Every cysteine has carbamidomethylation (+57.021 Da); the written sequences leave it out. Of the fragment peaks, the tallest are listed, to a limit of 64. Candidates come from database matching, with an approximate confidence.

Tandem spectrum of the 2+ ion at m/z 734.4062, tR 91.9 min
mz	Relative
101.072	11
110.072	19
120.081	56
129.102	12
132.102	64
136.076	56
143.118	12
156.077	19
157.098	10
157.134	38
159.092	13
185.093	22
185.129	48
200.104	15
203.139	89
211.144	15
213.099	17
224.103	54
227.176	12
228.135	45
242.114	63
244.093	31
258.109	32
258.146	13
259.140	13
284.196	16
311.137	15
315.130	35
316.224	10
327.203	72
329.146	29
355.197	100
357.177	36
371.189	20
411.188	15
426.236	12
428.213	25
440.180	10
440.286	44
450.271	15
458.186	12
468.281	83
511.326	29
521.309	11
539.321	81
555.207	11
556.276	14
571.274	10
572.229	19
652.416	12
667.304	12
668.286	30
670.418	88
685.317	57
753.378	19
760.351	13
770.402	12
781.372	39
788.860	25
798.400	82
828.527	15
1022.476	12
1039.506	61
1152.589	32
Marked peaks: 101.072 Imm-Q; 132.102 y1; 185.129 y2-H2O; 203.139 y2; 224.103 internal-PSG-H2O; 228.135 b2; 242.114 internal-PSG; 258.146 internal-SGL; 284.196 internal-GLL; 311.137 internal-EAQ-H2O; 315.130 internal-NEA; 316.224 y3; 329.146 internal-EAQ; 355.197 internal-IPSG; 357.177 b3; 411.188 b4-NH3; 428.213 b4; 458.186 internal-EAQE; 468.281 internal-PSGLL; 539.321 internal-PSGLLA; 556.276 b5; 667.304 b6-H2O; 668.286 b6-NH3; 670.418 y7; 685.317 b6; 770.402 a7; 781.372 b7-NH3; 798.400 b7; 1022.476 b10-NH3; 1039.506 b10; 1152.589 b11
Suggested sequence: LNEAQEIPSGLLAL (confidence 0.99)
Modified residues: none; Elemental formula: C65H110N16O22; Monoisotopic mass: 1466.7981 Da; Intensity explained: 64%; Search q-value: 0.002; Source protein: Transcobalamin 1 (TCN1, A0A0B4UD87); Position in protein: 79-92; Neutral mass: 1466.798 Da; Termini: one end was not made by the enzyme; Order taken from the database: L1-N2, P8-G10

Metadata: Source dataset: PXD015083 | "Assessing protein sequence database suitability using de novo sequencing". Experimental condition: organism: Leucoraja erinacea (little skate); material: ampullae of Lorenzini hydrogel; extract: tryptic digest, MCX solid phase extraction. Proteins were subjected to digestion with trypsin. Fragmentation type: HCD.